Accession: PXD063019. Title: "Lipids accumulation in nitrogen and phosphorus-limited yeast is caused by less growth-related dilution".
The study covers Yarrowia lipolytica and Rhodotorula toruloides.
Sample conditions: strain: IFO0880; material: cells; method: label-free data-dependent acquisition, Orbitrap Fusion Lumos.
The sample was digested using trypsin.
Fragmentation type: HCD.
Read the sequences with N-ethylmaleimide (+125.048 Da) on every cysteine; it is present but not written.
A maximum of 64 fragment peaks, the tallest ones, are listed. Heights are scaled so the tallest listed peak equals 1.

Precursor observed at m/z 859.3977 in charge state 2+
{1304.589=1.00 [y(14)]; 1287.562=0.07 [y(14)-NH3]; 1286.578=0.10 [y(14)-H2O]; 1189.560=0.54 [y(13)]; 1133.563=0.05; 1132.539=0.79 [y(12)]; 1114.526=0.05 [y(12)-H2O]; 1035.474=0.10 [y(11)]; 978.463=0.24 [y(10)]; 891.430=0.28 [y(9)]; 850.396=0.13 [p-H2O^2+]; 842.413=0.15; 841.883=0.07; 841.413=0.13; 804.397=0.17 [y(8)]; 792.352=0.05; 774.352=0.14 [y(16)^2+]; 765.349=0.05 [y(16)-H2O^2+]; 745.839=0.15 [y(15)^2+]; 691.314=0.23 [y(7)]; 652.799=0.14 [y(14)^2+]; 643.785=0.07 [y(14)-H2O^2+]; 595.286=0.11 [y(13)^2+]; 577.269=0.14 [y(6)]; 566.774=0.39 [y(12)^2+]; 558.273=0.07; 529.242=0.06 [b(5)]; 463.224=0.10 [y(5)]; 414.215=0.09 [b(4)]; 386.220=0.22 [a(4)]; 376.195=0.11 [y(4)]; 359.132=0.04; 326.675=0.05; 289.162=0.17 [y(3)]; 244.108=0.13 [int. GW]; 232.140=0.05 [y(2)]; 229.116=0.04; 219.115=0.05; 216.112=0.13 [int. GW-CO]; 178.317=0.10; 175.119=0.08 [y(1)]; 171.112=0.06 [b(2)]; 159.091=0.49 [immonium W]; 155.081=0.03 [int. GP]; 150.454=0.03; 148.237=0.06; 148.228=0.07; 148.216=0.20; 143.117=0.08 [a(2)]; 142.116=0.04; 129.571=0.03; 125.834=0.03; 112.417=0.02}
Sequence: GLGWN[+0.9840]GPGSSLNNSSGGR - 99%
Mods: deamidation on N5; Elemental formula: C70H108N24O27; Bonds covered: 16 of 17; Observed mass: 1716.781 Da; Order not shown by the fragments: G1-L2